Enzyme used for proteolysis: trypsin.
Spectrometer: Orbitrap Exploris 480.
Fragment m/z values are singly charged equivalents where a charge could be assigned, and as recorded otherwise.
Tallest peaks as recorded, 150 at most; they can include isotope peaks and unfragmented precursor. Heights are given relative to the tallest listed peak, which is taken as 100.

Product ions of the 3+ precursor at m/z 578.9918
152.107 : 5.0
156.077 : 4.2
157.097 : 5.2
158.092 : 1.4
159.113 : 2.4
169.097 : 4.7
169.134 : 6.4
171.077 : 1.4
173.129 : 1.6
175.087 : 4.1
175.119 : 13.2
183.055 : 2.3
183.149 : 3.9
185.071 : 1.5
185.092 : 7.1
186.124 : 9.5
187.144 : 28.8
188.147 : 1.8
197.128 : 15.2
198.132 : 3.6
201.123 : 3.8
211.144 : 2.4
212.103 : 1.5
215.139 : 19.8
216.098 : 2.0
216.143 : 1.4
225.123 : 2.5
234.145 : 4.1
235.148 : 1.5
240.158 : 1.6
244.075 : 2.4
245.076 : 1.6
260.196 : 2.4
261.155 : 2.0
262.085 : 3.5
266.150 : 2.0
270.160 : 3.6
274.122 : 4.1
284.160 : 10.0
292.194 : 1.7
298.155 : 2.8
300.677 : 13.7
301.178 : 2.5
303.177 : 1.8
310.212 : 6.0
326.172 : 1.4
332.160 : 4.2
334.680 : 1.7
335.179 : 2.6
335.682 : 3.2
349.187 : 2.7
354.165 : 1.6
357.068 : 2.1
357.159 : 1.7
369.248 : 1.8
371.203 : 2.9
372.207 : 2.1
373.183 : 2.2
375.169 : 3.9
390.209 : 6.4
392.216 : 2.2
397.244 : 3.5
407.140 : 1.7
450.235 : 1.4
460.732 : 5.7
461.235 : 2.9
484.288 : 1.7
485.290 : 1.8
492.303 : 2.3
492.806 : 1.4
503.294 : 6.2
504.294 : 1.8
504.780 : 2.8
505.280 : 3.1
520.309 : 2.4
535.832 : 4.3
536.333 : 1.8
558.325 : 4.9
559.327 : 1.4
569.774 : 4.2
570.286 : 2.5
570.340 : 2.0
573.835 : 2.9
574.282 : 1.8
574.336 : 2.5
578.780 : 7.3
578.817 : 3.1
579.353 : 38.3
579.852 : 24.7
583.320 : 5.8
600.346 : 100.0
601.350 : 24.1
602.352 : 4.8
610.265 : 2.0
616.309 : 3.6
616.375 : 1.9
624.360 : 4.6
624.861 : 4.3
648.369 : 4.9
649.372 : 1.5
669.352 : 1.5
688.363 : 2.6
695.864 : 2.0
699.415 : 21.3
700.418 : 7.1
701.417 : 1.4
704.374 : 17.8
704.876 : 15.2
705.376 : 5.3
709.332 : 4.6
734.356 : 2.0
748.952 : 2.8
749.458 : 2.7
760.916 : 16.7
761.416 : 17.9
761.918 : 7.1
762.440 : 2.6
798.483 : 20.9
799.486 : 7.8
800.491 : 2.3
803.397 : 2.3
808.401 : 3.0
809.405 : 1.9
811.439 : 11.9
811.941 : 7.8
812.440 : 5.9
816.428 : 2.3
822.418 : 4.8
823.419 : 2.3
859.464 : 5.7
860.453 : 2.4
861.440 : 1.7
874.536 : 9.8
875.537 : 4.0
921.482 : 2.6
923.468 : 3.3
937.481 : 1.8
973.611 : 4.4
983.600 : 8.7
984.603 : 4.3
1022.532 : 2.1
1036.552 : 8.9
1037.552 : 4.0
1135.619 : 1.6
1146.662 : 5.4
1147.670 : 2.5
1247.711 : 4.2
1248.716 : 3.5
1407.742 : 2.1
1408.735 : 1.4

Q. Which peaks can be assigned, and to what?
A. y1-NH3 158.09 | internal-LS-CO 173.13 | y1 175.12 | internal-PL-CO 183.15 | a2 187.14 | a2 isotope 188.15 | b2-H2O 197.13 | b2-H2O isotope 198.13 | internal-LS 201.12 | internal-PL 211.14 | b2 215.14 | internal-SQ 216.10 | b2 isotope 216.14 | internal-C[Carbamidomethyl]T-H2O 244.08 | internal-C[Carbamidomethyl]T 262.09 | internal-IC[Carbamidomethyl] 274.12 | y5++ 300.68 | y5++ isotope 301.18 | y2 303.18 | b3-H2O 310.21 | internal-YK[Carbamidomethyl] 349.19 | internal-TIC[Carbamidomethyl]-H2O 357.16 | y3-NH3 373.18 | internal-TIC[Carbamidomethyl] 375.17 | y3 390.21 | internal-VPLS 397.24 | internal-TYK[Carbamidomethyl] 450.24 | b7-NH3++ 460.73 | b7-NH3++ isotope 461.24 | y8++ 492.30 | y8++ isotope 492.81 | y4 503.29 | y4 isotope 504.29 | y9++ 573.84 | y9++ isotope 574.34 | y5-NH3 583.32 | y5 600.35 | y5 isotope 601.35 | y5 2nd isotope 602.35 | internal-C[Carbamidomethyl]TYK[Carbamidomethyl] 610.27 | y10++ 624.36 | y10++ isotope 624.86 | y11-NH3++ 695.86 | y6 699.42 | y6 isotope 700.42 | y6 2nd isotope 701.42 | y11++ 704.37 | y11++ isotope 704.88 | y11++ 2nd isotope 705.38 | b6-H2O 734.36 | y12++ 760.92 | y12++ isotope 761.42 | y12++ 2nd isotope 761.92 | y7 798.48 | y7 isotope 799.49 | y7 2nd isotope 800.49 | y13++ 811.44 | y13++ isotope 811.94 | y13++ 2nd isotope 812.44 | b7 937.48 | y8 983.60 | y8 isotope 984.60 | b8 1036.55 | b8 isotope 1037.55 | b9 1135.62 | y9 1146.66 | y9 isotope 1147.67 | y10 1247.71 | y10 isotope 1248.72 | y11 1407.74 | y11 isotope 1408.74

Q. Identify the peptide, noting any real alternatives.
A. LTIC[Carbamidomethyl]TYK[Carbamidomethyl]VVPLSQR
Probability correct: 90%

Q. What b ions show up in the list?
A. b2, b7, b8 and b9.